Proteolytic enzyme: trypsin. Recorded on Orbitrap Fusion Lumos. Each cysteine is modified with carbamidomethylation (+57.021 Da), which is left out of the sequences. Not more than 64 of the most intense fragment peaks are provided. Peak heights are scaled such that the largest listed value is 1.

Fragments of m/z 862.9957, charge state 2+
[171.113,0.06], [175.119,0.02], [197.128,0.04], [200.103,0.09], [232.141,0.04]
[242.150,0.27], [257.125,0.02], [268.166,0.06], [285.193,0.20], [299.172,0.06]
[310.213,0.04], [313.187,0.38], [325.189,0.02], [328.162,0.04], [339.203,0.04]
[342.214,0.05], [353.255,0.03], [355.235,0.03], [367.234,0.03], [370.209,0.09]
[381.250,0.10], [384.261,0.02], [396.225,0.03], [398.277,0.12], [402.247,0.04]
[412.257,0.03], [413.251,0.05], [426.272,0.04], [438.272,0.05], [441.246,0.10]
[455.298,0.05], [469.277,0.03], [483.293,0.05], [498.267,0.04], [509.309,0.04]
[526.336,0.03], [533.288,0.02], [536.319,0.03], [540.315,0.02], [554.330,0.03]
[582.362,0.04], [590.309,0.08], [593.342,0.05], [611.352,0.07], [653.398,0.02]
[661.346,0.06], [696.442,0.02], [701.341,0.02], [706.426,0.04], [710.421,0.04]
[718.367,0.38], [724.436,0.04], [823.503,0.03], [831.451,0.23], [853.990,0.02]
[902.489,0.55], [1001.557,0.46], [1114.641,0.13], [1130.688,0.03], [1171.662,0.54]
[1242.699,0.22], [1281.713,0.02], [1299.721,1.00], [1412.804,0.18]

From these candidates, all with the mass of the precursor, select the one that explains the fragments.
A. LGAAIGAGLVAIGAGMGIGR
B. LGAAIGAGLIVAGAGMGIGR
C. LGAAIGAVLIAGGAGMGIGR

Candidate A. For the b and y ions, the match counts are 24 for A, 21 for B and 18 for C.

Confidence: 99%
Assigned peaks: 175.119 y1, 232.141 y2, 402.247 y4, 533.288 y5, 590.309 y6, 661.346 y7, 718.367 y8, 831.451 y9, 902.489 y10, 1001.557 y11, 1114.641 y12, 1171.662 y13, 1242.699 y14, 1299.721 y15, 1412.804 y16, 171.113 b2, 242.150 b3, 313.187 b4, 426.272 b5, 483.293 b6, 554.330 b7, 611.352 b8, 724.436 b9, 823.503 b10, 701.341 y8-17, 536.319 b7-18, 593.342 b8-18, 706.426 b9-18, 285.193 a4, 398.277 a5, 455.298 a6, 526.336 a7, 696.442 a9, 853.990 precursor-18^2, 200.103 int GAA, 299.172 int IGAG